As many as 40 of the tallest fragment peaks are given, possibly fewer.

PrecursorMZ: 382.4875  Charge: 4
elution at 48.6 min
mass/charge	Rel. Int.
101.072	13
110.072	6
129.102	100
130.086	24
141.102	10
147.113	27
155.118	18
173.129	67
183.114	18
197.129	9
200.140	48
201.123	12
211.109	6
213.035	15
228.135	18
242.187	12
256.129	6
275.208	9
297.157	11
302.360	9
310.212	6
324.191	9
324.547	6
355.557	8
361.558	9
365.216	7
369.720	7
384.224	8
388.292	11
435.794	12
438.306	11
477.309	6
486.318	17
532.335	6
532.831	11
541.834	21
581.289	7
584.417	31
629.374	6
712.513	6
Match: NLSLQTGTKPVLKK (confidence 99%)
Modifications: none; Explained intensity: 61%; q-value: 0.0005; Protein's organism: Saccharomyces cerevisiae; Precursor neutral mass: 1525.921 Da; Residues whose order the peaks leave open: N1-L2, S3-Q5, G7-T8, P10-V11
Peak identities: y1-18 (129.102), a2 (200.140), y5 (584.417), y1 (147.113), y1-17 (130.086), y10-17^2+ (541.834), b2 (228.135), y9^2+ (486.318), Q immonium (101.072), y8^2+ (435.794), y3 (388.292), b3-18 (297.157), internal-KPVL (438.306), y2 (275.208), internal-GTKP (384.224), b2-17 (211.109), y9^3+ (324.547), internal-PVL (310.212), y9-18^2+ (477.309), y6 (712.513)

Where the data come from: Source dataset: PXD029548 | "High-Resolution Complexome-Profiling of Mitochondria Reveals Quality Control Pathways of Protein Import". The material is from Saccharomyces cerevisiae. Complexome profiling of yeast mitochondria: digitonin-solubilised mitochondrial protein assemblies were separated by blue native gel electrophoresis, the gel lane was cryo-sliced into 0.3 mm slices and each slice was analysed by quantitative LC-MS to build abundance-mass profiles for the mitochondrial proteome. The profiles were used to find assemblies and quality-control factors at the protein import gate. Proteolysis was carried out with trypsin. The spectra were recorded on Orbitrap Exploris 480.